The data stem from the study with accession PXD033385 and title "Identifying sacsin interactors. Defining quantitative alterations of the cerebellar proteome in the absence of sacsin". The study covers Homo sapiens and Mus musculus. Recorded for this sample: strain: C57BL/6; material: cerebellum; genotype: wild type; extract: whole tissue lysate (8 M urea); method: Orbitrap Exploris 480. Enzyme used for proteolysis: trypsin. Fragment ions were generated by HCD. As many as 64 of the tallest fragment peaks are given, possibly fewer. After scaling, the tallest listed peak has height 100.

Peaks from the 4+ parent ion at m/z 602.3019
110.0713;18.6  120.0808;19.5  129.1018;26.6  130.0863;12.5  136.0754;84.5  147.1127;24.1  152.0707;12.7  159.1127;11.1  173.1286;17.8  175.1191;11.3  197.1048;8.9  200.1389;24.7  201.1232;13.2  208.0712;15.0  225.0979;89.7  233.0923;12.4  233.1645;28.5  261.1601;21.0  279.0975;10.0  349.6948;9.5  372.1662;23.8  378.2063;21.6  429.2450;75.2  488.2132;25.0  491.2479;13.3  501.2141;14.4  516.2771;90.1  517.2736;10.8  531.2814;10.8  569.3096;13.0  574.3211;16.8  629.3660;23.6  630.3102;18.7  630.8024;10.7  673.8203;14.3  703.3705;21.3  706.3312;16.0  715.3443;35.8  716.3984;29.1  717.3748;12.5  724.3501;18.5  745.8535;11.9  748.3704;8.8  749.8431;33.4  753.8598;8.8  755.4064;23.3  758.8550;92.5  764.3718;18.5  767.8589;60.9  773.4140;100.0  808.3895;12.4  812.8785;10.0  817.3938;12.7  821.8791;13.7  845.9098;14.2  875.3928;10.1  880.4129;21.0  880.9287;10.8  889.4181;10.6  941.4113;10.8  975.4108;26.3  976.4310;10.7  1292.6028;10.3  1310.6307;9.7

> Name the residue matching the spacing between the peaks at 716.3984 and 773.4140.
Taking the difference yields 57.0156, in agreement with glycine (G), residue mass 57.0215.

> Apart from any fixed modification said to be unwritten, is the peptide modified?
No modification to report.

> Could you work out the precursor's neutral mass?
From (m/z − 1.00728) × 4 we get 2405.178 Da.

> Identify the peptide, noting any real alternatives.
SHFESSTVRVESTSVGSISPGGAK 0.99

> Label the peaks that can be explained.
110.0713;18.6 [imm(H)]  120.0808;19.5 [imm(F)]  129.1018;26.6 [y1-H2O]  130.0863;12.5 [y1-NH3]  136.0754;84.5 [unassigned]  147.1127;24.1 [y1]  152.0707;12.7 [unassigned]  159.1127;11.1 [unassigned]  173.1286;17.8 [unassigned]  175.1191;11.3 [unassigned]  197.1048;8.9 [a2]  200.1389;24.7 [y2-H2O]  201.1232;13.2 [y2-NH3]  208.0712;15.0 [unassigned]  225.0979;89.7 [b2]  233.0923;12.4 [unassigned]  233.1645;28.5 [unassigned]  261.1601;21.0 [unassigned]  279.0975;10.0 [unassigned]  349.6948;9.5 [y8-H2O 2+]  372.1662;23.8 [b3]  378.2063;21.6 [y9-H2O 2+]  429.2450;75.2 [y5]  488.2132;25.0 [unassigned]  491.2479;13.3 [unassigned]  501.2141;14.4 [b4]  516.2771;90.1 [y6]  517.2736;10.8 [unassigned]  531.2814;10.8 [unassigned]  569.3096;13.0 [unassigned]  574.3211;16.8 [unassigned]  629.3660;23.6 [y7]  630.3102;18.7 [b11 2+]  630.8024;10.7 [unassigned]  673.8203;14.3 [b12 2+]  703.3705;21.3 [unassigned]  706.3312;16.0 [unassigned]  715.3443;35.8 [b13-H2O 2+]  716.3984;29.1 [y8]  717.3748;12.5 [unassigned]  724.3501;18.5 [b13 2+]  745.8535;11.9 [unassigned]  748.3704;8.8 [unassigned]  749.8431;33.4 [unassigned]  753.8598;8.8 [unassigned]  755.4064;23.3 [y9-H2O]  758.8550;92.5 [b14-H2O 2+]  764.3718;18.5 [unassigned]  767.8589;60.9 [b14 2+]  773.4140;100.0 [y9]  808.3895;12.4 [b15-H2O 2+]  812.8785;10.0 [unassigned]  817.3938;12.7 [b15 2+]  821.8791;13.7 [unassigned]  845.9098;14.2 [b16 2+]  875.3928;10.1 [b8]  880.4129;21.0 [b17-H2O 2+]  880.9287;10.8 [unassigned]  889.4181;10.6 [b17 2+]  941.4113;10.8 [unassigned]  975.4108;26.3 [unassigned]  976.4310;10.7 [unassigned]  1292.6028;10.3 [unassigned]  1310.6307;9.7 [unassigned]

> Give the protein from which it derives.
Band 4.1-like protein 3 (Epb41l3, Q9WV92, Mus musculus), residues 786 to 809.